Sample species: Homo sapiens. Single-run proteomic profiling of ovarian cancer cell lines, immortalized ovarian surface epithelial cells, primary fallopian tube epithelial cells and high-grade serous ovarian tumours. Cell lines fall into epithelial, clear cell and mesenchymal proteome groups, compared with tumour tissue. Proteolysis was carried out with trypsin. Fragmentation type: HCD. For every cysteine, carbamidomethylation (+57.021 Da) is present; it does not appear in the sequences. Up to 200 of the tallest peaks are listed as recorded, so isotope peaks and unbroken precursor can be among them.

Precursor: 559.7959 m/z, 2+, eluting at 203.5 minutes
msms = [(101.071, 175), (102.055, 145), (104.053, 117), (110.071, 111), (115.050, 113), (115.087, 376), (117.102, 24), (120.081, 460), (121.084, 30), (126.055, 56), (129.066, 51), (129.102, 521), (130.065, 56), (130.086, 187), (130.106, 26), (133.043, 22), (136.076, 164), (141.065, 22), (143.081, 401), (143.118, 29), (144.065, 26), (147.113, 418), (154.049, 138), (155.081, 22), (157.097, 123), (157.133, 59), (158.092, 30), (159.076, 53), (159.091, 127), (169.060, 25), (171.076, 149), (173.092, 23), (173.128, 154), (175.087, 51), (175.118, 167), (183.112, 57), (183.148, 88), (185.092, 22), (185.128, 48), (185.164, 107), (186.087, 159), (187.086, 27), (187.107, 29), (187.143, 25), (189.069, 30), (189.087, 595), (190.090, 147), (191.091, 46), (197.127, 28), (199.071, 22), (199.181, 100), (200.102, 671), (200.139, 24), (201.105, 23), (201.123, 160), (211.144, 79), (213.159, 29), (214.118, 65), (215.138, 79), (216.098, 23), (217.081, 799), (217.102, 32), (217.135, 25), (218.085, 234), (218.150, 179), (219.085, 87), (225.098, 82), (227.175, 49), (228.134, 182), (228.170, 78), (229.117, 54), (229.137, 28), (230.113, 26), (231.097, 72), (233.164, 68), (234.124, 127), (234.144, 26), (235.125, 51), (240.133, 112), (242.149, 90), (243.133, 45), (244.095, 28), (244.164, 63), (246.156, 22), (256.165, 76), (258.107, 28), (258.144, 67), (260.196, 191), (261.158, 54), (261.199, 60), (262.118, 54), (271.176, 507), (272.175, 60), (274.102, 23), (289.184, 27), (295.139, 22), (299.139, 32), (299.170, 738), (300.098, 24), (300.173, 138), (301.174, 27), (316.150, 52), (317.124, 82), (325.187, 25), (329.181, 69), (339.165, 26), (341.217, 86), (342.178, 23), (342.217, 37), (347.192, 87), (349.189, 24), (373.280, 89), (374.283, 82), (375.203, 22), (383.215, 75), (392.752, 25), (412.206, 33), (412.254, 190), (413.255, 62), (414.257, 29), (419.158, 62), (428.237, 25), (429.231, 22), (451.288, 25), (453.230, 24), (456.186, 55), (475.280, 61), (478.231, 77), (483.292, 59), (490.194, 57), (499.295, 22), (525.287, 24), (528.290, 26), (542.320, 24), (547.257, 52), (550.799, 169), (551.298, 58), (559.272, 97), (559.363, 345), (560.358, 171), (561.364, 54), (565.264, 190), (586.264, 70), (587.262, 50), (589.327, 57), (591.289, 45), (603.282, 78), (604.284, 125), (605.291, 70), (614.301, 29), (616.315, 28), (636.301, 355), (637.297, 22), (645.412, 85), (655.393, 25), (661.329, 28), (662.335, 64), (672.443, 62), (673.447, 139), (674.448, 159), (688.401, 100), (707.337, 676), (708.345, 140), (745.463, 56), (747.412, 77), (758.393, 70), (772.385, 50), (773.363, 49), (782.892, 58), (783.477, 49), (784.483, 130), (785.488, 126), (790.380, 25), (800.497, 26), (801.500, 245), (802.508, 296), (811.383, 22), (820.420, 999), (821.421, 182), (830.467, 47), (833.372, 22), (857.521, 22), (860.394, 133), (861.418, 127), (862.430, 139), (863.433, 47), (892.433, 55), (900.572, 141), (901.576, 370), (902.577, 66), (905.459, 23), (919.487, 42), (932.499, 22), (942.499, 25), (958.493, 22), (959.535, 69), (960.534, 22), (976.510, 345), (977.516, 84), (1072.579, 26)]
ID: (+43.01)-VGVLAASMEAK 0.99
Modified residues: carbamylation on the N-terminus
Error: -2.6 ppm
Share of listed intensity explained: 42%
Cleavages seen: 10 of 10
From protein: LIM domain and actin-binding protein 1 (LIMA1, Q9UHB6)
Protein positions: 501-511
Observed mass: 1117.577 Da
Ions assigned: 102.055 immonium E, 104.053 immonium M, 115.087 a1, 129.102 y1-H2O, 130.086 y1-NH3, 130.106 y1-H2O iso1, 141.065 internal AS-H2O, 143.081 b1, 147.113 y1, 157.097 internal GV, 157.133 internal LA-CO, 159.076 internal AS, 185.128 internal LA, 185.164 internal VL-CO, 200.102 b2, 200.139 y2-H2O, 201.105 b2 iso1, 201.123 y2-NH3, 213.159 internal VL, 218.150 y2, 230.113 internal AAS, 256.165 internal LAA, 271.176 a3, 299.170 b3, 300.173 b3 iso1, 301.174 b3 iso2, 329.181 y3-H2O, 341.217 internal GVLA, 342.217 internal GVLA iso1, 347.192 y3, 412.254 b4, 413.255 b4 iso1, 414.257 b4 iso2, 419.158 internal ASME, 478.231 y4, 483.292 b5, 547.257 y5-H2O, 565.264 y5, 636.301 y6, 707.337 y7, 708.345 y7 iso1, 820.420 y8, 821.421 y8 iso1, 919.487 y9, 958.493 y10-H2O, 976.510 y10, 977.516 y10 iso1